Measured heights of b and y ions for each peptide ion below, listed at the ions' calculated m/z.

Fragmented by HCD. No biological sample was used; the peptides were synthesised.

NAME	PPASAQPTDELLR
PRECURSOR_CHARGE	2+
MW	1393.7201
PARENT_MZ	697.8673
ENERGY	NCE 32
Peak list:
	175.119	13 y1
	195.113	7 b2
	266.150	11 b3
	288.203	2 y2
	353.182	9 b4
	401.287	6 y3
	422.232	1 y7++
	424.219	7 b5
	530.330	24 y4
	552.278	16 b6
	645.357	2 y5
	649.330	46 b7
	746.404	3 y6
	843.457	100 y7
	865.405	12 b9
	971.516	20 y8
	994.448	5 b10
	1042.553	17 y9
	1107.532	3 b11
	1129.585	25 y10
	1200.622	24 y11
	1220.616	2 b12
	1297.675	24 y12
$$$$

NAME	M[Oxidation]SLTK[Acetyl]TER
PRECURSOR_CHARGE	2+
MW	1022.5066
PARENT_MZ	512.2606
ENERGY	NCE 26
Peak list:
	175.119	15 y1
	235.075	37 b2
	304.162	8 y2
	338.685	7 y5++
	348.159	33 b3
	395.227	10 y6++
	405.209	30 y3
	449.206	9 b4
	575.315	37 y4
	619.312	4 b5
	676.362	100 y5
	789.446	48 y6
	876.479	23 y7
$$$$

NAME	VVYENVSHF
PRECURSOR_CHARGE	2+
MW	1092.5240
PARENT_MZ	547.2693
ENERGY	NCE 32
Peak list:
	166.086	20 y1
	199.144	39 b2
	303.145	40 y2
	390.177	29 y3
	448.201	4 y7++
	489.246	7 y4
	603.289	34 y5
	732.331	26 y6
	895.394	100 y7
	994.463	10 y8
$$$$

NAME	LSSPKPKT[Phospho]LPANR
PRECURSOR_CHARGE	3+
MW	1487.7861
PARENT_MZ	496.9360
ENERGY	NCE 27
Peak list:
	175.119	9 y1
	201.123	29 b2
	229.130	27 y4++
	360.199	3 y3
	440.226	10 y7++
	457.252	72 y4
	488.752	20 y8++
	570.336	12 y5
	601.326	49 y10++
	644.842	76 y11++
	688.358	100 y12++
	738.451	26 b7
	751.350	3 y6
	976.498	11 y8
$$$$

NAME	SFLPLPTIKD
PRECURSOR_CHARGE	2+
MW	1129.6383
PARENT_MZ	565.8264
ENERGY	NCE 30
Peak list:
	235.108	100 b2
	262.140	9 y2
	287.166	2 y5++
	343.708	1 y6++
	348.192	13 b3
	375.224	2 y3
	392.234	22 y7++
	445.245	2 b4
	448.776	18 y8++
	573.324	51 y5
	686.408	7 y6
	783.461	93 y7
	896.545	16 y8
$$$$

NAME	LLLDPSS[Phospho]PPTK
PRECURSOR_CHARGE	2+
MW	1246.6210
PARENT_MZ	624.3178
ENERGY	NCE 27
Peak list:
	147.113	16 y1
	227.175	100 b2
	340.259	11 b3
	397.178	40 y7++
	442.266	25 y4
	455.286	28 b4
	511.234	10 y9++
	567.776	6 y10++
	793.349	59 y7
	908.376	33 y8
	1021.460	65 y9
	1134.544	3 y10
$$$$

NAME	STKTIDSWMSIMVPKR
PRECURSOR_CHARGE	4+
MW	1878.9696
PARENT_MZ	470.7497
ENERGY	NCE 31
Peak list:
	159.095	92 b3++
	175.119	24 y1
	189.087	11 b2
	200.637	7 y3++
	250.171	3 y4++
	303.214	4 y2
	315.691	14 y5++
	317.182	3 b3
	321.182	2 y8+++
	323.674	5 b6++
	372.233	17 y6++
	400.267	89 y3
	415.749	54 y7++
	418.230	8 b4
	460.230	2 b8++
	481.270	64 y8++
	499.335	50 y4
	531.314	9 b5
	574.309	7 y9++
	598.320	3 y15+++
	617.825	5 y10++
	630.376	100 y5
	646.341	17 b6
	731.881	2 y12++
	733.373	17 b7
	743.460	20 y6
	830.492	42 y7
	919.452	5 b8
	961.532	7 y8
$$$$

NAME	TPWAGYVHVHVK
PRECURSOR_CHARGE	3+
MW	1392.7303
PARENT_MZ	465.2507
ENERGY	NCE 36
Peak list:
	147.113	84 y1
	199.108	39 b2
	246.181	56 y2
	310.187	34 y5++
	359.722	23 y6++
	383.240	100 y3
	385.187	8 b3
	441.253	8 y7++
	456.224	9 b4
	456.722	3 b8++
	469.764	35 y8++
	482.309	62 y4
	505.283	54 y9++
	513.246	3 b5
	598.322	13 y10++
	619.367	86 y5
	676.309	6 b6
	718.436	42 y6
	775.377	3 b7
	881.499	18 y7
	938.521	57 y8
	1009.558	45 y9
	1195.637	3 y10
$$$$